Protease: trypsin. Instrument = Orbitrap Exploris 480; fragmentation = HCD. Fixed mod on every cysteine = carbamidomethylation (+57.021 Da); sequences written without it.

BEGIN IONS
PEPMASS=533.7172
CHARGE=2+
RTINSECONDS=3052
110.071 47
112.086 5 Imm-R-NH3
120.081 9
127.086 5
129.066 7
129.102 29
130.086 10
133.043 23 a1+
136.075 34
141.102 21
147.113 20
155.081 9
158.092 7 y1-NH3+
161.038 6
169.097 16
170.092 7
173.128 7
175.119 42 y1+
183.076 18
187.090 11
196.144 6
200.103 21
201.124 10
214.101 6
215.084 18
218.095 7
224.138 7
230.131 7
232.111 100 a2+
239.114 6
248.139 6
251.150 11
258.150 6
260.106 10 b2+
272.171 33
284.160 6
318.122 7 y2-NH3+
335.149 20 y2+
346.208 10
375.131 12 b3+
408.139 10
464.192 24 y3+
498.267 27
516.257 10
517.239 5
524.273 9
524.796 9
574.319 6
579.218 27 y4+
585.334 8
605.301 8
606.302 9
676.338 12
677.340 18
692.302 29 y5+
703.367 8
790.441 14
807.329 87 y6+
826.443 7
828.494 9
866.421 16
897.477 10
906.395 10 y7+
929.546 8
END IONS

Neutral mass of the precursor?
1065.420 Da, the result of (m/z minus 1.00728) times 2.

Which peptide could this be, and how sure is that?
CVDIDECR, probability 99%

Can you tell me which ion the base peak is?
The peak at m/z 232.111 belongs to a2+, i.e. the first 2 residues (CV), charge 1+, minus CO.